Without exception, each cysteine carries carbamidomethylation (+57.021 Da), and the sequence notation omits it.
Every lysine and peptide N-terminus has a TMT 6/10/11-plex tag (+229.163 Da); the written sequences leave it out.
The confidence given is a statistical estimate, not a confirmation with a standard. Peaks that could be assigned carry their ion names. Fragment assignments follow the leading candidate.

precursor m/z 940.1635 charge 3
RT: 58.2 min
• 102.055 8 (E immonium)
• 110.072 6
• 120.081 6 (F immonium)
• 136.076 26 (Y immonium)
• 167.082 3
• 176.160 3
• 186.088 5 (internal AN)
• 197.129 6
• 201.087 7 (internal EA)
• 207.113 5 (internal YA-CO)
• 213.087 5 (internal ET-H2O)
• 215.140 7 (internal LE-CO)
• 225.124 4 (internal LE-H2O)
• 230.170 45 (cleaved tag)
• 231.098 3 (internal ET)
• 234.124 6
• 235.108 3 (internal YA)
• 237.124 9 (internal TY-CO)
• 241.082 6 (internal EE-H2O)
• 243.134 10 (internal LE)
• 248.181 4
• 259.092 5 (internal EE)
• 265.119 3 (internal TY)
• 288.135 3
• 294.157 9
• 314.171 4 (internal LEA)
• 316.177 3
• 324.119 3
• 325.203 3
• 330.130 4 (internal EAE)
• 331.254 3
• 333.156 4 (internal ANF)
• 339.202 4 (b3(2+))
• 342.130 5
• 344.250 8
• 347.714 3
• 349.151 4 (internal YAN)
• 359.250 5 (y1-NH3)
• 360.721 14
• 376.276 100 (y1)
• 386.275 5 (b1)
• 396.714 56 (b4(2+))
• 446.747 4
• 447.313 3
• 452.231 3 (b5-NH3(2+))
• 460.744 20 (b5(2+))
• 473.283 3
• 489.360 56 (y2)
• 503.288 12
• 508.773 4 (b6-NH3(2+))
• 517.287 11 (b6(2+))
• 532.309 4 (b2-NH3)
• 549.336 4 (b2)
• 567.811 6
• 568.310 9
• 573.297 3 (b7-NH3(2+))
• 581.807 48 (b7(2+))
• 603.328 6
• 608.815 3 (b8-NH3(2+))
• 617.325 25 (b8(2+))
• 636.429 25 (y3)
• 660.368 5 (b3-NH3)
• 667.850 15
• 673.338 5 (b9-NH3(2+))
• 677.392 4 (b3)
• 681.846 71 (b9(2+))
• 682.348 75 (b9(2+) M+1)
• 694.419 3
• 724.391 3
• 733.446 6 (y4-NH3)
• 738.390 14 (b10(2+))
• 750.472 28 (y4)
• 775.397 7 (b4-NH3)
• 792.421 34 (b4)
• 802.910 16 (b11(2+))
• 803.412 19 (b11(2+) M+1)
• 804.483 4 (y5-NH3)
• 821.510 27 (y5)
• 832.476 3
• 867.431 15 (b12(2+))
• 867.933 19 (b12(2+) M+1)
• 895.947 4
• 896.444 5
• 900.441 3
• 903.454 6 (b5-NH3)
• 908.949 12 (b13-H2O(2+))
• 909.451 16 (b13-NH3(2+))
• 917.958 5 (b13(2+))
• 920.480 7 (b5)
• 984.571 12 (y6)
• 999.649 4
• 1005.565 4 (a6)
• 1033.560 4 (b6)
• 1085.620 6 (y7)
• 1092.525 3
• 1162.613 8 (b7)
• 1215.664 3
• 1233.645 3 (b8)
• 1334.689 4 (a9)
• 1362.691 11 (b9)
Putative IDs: {"RYQDQLEAEIEETYANFIK": "very high"}
Mods: only the fixed ones | Monoisotopic mass: 2817.4591 Da | Mass error: +3.4 ppm | Share of listed intensity explained: 86% | Bond coverage: 18 of 18 | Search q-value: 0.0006 | Protein match: Atlastin-2 (Atl2, Q6PA06) | Protein's organism: Mus musculus | Measured neutral mass: 2817.469 Da | Order not shown by the fragments: none

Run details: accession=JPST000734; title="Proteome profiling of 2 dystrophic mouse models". Derived from Mus musculus. The sample: strain: C57BL/6 background; material: tibialis anterior muscle; health: mixed: healthy and Duchenne muscular dystrophy models; time: 80 weeks of age; multiplexed genotypes: wild type, mdx, mdx52 (3 mice each); fraction: IEF fraction 38. The proteins had been digested by trypsin. Precursors were fragmented using HCD; instrument: Q Exactive.